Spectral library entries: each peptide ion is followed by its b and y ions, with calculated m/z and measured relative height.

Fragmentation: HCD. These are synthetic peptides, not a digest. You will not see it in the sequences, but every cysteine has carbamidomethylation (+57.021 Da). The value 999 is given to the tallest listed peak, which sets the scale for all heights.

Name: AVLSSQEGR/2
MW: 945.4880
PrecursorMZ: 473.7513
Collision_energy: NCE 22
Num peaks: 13
171.1128 639 b2
175.1190 20 y1
232.1404 30 y2
284.1969 240 b3
332.1565 10 y6²⁺
361.1830 50 y3
371.2289 90 b4
388.6985 809 y7²⁺
438.2327 40 y8²⁺
489.2416 70 y4
576.2736 340 y5
663.3057 819 y6
776.3897 999 y7

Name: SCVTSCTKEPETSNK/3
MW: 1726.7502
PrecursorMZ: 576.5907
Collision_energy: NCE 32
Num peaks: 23
131.0815 70 y2²⁺
147.1128 70 y1
248.0699 709 b2
261.1557 80 y2
338.1690 90 y6²⁺
347.1384 60 b3
348.1878 60 y3
448.1860 40 b4
449.2354 90 y4
517.2617 20 y9²⁺
578.2780 40 y5
597.2770 180 y10²⁺
640.7930 370 y11²⁺
675.3308 380 y6
691.3168 999 y12²⁺
740.8510 959 y13²⁺
804.3734 120 y7
820.8663 60 y14²⁺
932.4683 90 y8
1033.5160 90 y9
1053.4340 20 b9
1193.5466 20 y10
1280.5787 50 y11

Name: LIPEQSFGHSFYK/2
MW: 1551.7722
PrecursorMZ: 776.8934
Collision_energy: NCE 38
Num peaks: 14
147.1128 999 y1
227.1754 172 b2
310.1761 640 y2
457.2445 312 y3
544.2766 609 y4
663.8093 250 y11²⁺
681.3355 390 y5
720.3513 94 y12²⁺
738.3569 656 y6
885.4254 437 y7
972.4574 905 y8
1100.5160 421 y9
1229.5586 328 y10
1326.6113 390 y11